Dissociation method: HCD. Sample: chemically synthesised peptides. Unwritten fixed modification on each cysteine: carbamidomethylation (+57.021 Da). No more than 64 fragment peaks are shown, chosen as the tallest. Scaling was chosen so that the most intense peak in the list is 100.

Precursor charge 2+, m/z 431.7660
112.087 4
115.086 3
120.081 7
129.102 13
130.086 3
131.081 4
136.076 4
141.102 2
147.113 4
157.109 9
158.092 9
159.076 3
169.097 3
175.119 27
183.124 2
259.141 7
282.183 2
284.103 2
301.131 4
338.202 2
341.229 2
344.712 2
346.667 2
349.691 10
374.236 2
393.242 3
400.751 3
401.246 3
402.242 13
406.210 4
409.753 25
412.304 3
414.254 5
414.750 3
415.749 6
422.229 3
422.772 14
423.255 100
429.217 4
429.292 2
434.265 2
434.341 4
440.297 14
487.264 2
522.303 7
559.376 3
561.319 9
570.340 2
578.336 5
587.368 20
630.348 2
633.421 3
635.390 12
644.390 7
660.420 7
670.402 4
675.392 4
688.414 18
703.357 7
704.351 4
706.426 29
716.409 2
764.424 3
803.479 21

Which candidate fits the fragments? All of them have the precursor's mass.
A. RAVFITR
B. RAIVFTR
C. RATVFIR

(B)

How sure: 0.99
Labelled peaks: R-NH3 immonium 112.09, F immonium 120.08, y1-H2O 157.11, y1-NH3 158.09, y1 175.12, y2-NH3 259.14, b3 341.23, b6++ 344.71, y3-NH3 406.21, a4 412.30, parent-NH3++ 423.26, b4 440.30, y4 522.30, b5-NH3 570.34, b5 587.37, y5 635.39, a6 660.42, b6-H2O 670.40, b6 688.41, y6 706.43